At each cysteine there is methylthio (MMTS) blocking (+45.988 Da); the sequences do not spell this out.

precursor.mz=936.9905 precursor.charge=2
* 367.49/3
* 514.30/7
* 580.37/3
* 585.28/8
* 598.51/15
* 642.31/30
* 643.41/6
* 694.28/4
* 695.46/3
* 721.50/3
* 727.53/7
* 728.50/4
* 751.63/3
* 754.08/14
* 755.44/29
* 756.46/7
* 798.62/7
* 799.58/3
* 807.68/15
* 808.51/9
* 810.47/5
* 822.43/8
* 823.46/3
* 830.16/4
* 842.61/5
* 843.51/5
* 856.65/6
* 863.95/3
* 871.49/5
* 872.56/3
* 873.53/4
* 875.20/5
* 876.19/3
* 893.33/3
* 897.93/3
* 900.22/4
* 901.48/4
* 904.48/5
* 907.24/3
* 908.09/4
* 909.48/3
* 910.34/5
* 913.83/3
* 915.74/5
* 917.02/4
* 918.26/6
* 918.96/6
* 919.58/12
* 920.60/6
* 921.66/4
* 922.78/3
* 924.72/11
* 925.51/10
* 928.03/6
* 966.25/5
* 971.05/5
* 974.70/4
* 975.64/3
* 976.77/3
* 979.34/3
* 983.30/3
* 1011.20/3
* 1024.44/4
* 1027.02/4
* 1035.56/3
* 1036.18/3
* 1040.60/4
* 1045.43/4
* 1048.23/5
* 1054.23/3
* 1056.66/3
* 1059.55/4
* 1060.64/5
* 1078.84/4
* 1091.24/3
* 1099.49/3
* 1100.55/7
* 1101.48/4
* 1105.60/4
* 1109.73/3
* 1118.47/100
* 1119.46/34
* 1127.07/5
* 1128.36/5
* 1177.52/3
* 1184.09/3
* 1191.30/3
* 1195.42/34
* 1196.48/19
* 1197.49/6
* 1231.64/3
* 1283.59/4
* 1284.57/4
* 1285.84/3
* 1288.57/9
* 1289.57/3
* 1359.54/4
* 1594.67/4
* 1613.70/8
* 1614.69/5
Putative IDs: {"(pyro)-QAAIFAGIPTSAEATTVNK": "90%"}
Theoretical neutral mass: 1871.9629 Da
Precursor mass error: +1.9 ppm
Cleavages seen: 6 of 18
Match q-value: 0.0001
Protein match: Acetyl-CoA acetyltransferase, mitochondrial (BEMITA_LOCUS9651, A0A9P0G5I0)
Location: 84-102
Species: Bemisia tabaci
Peak identities:
1118.47 → y11
1231.64 → y12 +I
1288.57 → y13 +G
754.08 → y15++ +FA
514.30 → b5
585.28 → b6 +A
642.31 → b7 +G
755.44 → b8 +I
1040.60 → b11 +PTS
1100.55 → y11-H2O
643.41 → b7 iso1
756.46 → b8 iso1
1119.46 → y11 iso1
1289.57 → y13 iso1

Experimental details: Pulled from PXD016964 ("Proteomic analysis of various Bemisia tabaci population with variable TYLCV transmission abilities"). Source organism: Bemisia tabaci. Sample details: material: whole adult insects; medium: cotton seedlings. Digestion protease: trypsin. Instrument: LTQ Orbitrap Velos. MS2 resolution: low (0.5 m/z tolerance).